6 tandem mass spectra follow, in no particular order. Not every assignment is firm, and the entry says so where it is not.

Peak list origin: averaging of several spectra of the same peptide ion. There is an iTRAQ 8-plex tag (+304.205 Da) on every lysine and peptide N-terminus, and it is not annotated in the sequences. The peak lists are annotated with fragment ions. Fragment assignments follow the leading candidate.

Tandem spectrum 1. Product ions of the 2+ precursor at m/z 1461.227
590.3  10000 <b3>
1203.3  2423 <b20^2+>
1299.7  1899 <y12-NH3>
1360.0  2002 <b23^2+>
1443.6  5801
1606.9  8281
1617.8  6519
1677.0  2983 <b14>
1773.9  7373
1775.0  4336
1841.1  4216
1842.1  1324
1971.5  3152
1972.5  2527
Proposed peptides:
1) GDIPTYVVGVNADAYSHDEPIISNA (prob. 60%)

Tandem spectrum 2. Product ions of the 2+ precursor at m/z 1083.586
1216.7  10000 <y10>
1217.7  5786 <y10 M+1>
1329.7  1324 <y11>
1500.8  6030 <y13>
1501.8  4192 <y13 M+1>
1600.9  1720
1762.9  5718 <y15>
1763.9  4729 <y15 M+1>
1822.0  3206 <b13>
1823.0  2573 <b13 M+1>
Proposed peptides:
1) VYVGNLPWFTQPDGLR (prob. 90%)
PTMs: only the fixed ones; Share of listed intensity explained: 96%

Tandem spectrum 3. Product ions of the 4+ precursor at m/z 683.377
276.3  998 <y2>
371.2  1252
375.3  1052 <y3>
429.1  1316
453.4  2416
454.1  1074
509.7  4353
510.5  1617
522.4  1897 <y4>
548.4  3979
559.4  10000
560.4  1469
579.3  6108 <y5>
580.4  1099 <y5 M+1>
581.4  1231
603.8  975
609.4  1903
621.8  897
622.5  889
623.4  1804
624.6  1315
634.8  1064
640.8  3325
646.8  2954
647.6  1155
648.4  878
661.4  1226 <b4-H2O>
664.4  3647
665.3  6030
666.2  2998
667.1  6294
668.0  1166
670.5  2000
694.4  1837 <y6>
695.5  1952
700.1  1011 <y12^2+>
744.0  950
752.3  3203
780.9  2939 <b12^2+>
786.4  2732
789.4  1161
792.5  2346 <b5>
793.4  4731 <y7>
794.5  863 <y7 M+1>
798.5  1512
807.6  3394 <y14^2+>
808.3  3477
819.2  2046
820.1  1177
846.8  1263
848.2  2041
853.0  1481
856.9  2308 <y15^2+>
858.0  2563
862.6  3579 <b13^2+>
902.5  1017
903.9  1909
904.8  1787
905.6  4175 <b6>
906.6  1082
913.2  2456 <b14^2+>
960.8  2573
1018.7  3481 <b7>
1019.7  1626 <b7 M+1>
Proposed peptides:
1) ATSDLLLVQSDLYTLVDGFVTR (prob. 99%)
PTMs: only the fixed ones; Share of listed intensity explained: 32%; Source protein: UTP--glucose-1-phosphate uridylyltransferase 1 (UGP1, P57751); Position in protein: 362-383; Species: Arabidopsis thaliana

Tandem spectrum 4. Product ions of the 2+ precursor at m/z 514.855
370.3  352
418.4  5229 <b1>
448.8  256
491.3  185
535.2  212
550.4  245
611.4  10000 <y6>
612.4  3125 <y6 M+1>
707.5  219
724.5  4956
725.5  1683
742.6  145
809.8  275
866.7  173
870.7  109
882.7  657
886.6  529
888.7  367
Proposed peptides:
1) LLPIIVG (prob. 60%)

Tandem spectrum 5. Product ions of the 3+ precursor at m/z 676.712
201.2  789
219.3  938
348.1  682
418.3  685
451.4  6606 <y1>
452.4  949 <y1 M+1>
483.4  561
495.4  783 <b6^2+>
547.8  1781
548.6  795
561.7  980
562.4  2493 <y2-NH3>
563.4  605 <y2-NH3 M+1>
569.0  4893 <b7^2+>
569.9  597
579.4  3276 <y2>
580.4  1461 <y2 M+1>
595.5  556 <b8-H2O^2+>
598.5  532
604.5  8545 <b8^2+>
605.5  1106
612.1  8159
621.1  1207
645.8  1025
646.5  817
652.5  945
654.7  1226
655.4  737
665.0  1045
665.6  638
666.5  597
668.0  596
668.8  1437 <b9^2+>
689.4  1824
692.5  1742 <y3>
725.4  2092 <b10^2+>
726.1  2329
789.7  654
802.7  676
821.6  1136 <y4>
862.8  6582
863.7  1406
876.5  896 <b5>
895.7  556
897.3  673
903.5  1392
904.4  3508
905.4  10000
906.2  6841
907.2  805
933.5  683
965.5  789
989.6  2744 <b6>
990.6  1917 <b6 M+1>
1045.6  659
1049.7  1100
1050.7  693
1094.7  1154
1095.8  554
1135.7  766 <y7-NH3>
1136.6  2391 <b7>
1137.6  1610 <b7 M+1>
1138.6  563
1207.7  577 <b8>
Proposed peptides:
1) NNDVELFAELQK (prob. 90%)
PTMs: only the fixed ones; Share of listed intensity explained: 40%; Source protein: Rhodanese-like/PpiC domain-containing protein 12, chloroplastic (At5g19370, Q93WI0); Position in protein: 105-116; Species: Arabidopsis thaliana

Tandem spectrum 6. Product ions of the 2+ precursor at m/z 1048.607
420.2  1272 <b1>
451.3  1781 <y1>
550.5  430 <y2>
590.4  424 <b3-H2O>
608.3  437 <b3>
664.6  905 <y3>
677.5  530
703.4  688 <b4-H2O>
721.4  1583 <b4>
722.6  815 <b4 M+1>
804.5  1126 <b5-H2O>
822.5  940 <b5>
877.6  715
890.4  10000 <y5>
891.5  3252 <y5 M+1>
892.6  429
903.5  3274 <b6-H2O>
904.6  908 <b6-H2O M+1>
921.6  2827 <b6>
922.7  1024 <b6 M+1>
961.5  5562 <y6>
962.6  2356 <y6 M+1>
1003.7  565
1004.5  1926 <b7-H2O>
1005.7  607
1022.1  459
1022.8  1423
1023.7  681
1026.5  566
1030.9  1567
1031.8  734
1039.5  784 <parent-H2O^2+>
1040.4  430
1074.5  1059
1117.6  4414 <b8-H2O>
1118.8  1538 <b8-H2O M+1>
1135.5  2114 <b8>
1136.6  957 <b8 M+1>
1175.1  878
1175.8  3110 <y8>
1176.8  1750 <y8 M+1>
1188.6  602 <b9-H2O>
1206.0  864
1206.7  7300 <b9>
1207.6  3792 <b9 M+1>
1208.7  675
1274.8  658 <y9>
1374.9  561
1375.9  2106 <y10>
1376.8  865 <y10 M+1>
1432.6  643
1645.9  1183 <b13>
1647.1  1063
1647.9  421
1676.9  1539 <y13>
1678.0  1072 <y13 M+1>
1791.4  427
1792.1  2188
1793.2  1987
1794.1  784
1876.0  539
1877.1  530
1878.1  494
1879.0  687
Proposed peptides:
1) DSTITVTLAPENVK (prob. 99%)
PTMs: only the fixed ones; Share of listed intensity explained: 77%; Source protein: Lectin-like protein At3g16530 (At3g16530, Q9LK72); Position in protein: 213-226; Species: Arabidopsis thaliana

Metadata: Taxon: Arabidopsis thaliana. These are CID spectra. Low-resolution MS/MS; allow 0.5 m/z on fragment masses.